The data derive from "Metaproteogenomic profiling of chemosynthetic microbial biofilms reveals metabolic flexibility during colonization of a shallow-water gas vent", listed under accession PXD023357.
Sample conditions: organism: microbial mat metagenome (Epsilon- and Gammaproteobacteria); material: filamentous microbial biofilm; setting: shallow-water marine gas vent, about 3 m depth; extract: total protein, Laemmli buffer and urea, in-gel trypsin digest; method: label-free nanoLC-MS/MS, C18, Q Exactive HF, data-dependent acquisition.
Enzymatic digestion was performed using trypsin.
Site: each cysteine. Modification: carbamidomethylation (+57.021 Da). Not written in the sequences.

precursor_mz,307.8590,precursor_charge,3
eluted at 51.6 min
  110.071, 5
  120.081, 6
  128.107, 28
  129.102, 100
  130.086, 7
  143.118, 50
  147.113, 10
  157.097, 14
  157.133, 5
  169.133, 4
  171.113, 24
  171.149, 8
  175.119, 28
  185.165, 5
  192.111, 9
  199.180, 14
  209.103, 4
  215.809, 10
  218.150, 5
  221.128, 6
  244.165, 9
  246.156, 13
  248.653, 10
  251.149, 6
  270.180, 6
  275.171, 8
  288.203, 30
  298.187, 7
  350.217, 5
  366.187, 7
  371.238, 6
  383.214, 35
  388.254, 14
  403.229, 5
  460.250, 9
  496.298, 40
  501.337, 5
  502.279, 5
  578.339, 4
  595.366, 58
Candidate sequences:
1. GVAVVIHAR, possible, 50%
2. GVAVVLHAR, possible, 50%
Neutral mass: 920.555 Da
Fragment assignments (best match):
mz,ion
110.071,H immonium
129.102,a2
143.118,int. VA-CO
157.097,b2
171.113,int. VA
175.119,y1
192.111,y3++
209.103,int. HA
246.156,y2
248.653,y4++
251.149,int. IH
270.180,int. VAV
298.187,y5++
350.217,int. VIH
366.187,y3-NH3
383.214,y3
496.298,y4
578.339,y5-NH3
595.366,y5